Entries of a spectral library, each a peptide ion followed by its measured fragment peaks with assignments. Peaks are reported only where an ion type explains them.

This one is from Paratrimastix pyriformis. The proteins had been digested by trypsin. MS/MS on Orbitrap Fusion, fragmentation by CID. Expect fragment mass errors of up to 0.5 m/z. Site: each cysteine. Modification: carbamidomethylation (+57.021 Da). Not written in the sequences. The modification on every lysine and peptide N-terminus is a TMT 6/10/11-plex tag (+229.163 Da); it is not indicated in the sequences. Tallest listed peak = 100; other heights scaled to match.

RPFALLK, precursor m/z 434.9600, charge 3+
	[337.37, 35] = y4++
	[351.32, 31] = b4++
	[376.32, 95] = y1
	[377.39, 10] = y1 isotope
	[386.41, 16] = b1
	[387.43, 4] = b1 isotope
	[407.73, 31] = b5++
	[464.40, 29] = b6++
	[489.34, 100] = y2
	[490.18, 19] = y2 isotope
	[602.52, 49] = y3
	[603.58, 8] = y3 isotope
	[613.27, 20] = b3-NH3
	[701.39, 6] = b4
	[814.52, 6] = b5
	[917.58, 5] = y6
How sure: 0.99

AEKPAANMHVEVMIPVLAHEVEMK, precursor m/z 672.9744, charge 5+
	[376.34, 7] = y1
	[501.51, 14] = y6++
	[507.30, 14] = y2
	[508.32, 6] = y2 isotope
	[571.04, 34] = b7++
	[579.59, 100] = b12+++
	[593.43, 3] = y8++
	[618.33, 10] = y3-H2O
	[623.12, 74] = b13+++
	[636.54, 98] = y3 or b8++
	[661.04, 34] = b14+++
	[691.63, 58] = y10++ or y16-H2O+++
	[726.31, 17] = b16+++
	[735.42, 33] = y4
	[736.39, 11] = y4 isotope
	[748.16, 18] = y11++
	[813.92, 24] = y12++
	[846.53, 3] = y5-H2O
	[863.13, 15] = y13++
	[864.39, 26] = y5
	[865.58, 8] = y5 isotope
	[868.62, 4] = b12++
	[934.07, 9] = b13++
	[977.54, 16] = y15++
	[990.81, 20] = b14++
	[1001.54, 6] = y6
	[1002.53, 3] = y6 isotope
	[1072.60, 3] = y7
	[1381.93, 4] = y10
	[1382.86, 3] = y10 isotope
How sure: 0.99

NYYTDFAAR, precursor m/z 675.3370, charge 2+
	[229.17, 2] = y2-NH3
	[316.23, 2] = a1
	[344.27, 8] = b1
	[447.22, 4] = y4-NH3
	[464.27, 86] = y4
	[465.31, 4] = y4 isotope
	[479.25, 4] = a2
	[507.27, 10] = b2
	[642.25, 3] = a3
	[653.28, 7] = b3-NH3
	[666.64, 23] = p-H2O++
	[771.36, 4] = b4
	[843.31, 8] = y7
	[868.37, 2] = b5-H2O
	[869.33, 3] = b5-NH3
	[886.47, 100] = b5
	[1006.49, 9] = y8
	[1033.56, 7] = b6
	[1104.52, 11] = b7
	[1105.36, 1] = b7 isotope
	[1175.75, 11] = b8
How sure: 0.99

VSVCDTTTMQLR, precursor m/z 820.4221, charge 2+
	[301.27, 19] = a1
	[329.39, 27] = b1
	[398.44, 10] = b2-H2O or y3-H2O
	[416.26, 18] = y3 or b2
	[497.45, 8] = b3-H2O
	[515.40, 16] = b3
	[529.44, 10] = y4-H2O
	[547.24, 9] = y4
	[648.58, 13] = y5
	[731.52, 8] = y6-H2O
	[790.29, 99] = b5
	[791.40, 9] = b5 isotope
	[811.34, 49] = p-H2O++
	[850.39, 100] = y7
	[965.56, 8] = y8
	[992.64, 10] = b7
	[1075.53, 16] = b8-H2O
	[1093.55, 13] = b8
	[1125.63, 29] = y9
	[1224.74, 29] = y10 or b9
	[1293.68, 8] = y11-H2O
	[1311.64, 68] = y11
	[1312.54, 16] = y11 isotope
	[1465.85, 14] = b11
How sure: 0.99